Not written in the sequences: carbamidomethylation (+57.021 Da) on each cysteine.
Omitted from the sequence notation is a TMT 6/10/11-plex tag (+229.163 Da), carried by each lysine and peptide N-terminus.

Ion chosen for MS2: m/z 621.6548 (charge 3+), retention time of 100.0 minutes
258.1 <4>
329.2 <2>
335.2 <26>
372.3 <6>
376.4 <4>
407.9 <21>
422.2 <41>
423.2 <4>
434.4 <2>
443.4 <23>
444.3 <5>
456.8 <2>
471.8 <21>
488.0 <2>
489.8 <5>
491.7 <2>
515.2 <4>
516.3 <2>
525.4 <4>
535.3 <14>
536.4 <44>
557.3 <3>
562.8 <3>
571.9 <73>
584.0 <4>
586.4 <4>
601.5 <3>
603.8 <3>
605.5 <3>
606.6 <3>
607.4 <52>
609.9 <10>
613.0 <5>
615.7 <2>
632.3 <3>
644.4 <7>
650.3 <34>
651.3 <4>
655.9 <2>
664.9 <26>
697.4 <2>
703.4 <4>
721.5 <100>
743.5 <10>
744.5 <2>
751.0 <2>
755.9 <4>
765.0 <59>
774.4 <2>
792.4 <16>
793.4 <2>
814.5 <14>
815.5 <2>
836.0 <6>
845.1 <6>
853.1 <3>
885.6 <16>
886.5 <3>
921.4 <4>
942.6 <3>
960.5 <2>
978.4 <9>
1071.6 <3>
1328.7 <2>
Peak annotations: b13++ or y6+ at 721.5; b10++ at 571.9; b14++ at 765.0; b11++ at 607.4; b9++ at 536.4; y3+ at 422.2; y5+ at 650.3; y2+ at 335.2; b12++ at 664.9; b7++ at 443.4; b8++ at 471.8; b6++ at 407.9; b7+ at 885.6; y7+ at 792.4; y4+ at 535.3; b6+ at 814.5; b5+ at 743.5; y9+ at 978.4; b4+ at 644.4; b15-H2O++ at 836.0; b15++ at 845.1; y9++ at 489.8; y8+ at 921.4; y5+ isotope at 651.3; y10++ at 525.4; b14-H2O++ at 755.9; y6-H2O+ at 703.4; y3+ isotope at 423.2; b8+ at 942.6; b9+ at 1071.6; y5-H2O+ at 632.3; b10-H2O++ at 562.8; b7+ isotope at 886.5; y7-H2O+ at 774.4; b12-H2O++ at 655.9; y7+ isotope at 793.4; b12+ at 1328.7; y9-H2O+ at 960.5; b5+ isotope at 744.5; b6+ isotope at 815.5
Top candidate: ATLEVAAGEAADLSCR
Match confidence: 0.99
PTMs: only the fixed ones | Chemical formula: C74[13C]4H132N21[15N]O28S | Theoretical neutral mass: 1861.9407 Da | Precursor mass error: +1.0 ppm | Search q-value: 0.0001 | Protein match: T-cell surface glycoprotein CD1a (CD1A, P06126) | Residues: 264-279 | Observed mass: 1861.943 Da

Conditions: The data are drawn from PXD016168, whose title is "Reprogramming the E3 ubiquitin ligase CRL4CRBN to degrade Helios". Species: Homo sapiens. Sample conditions: run type: fraction series; strain: Jurkat; material: cells; health: T-cell acute lymphoblastic leukemia cell line; time: 4 hours; tmt channels: vehicle (DMSO) x3, ALV1 1 µM, ALV2 1 µM; fraction: 3. Digestion was done with trypsin. Fragmentation by CID; spectra measured on Orbitrap Fusion Lumos. The fragment scans are low resolution (about ±0.5 m/z).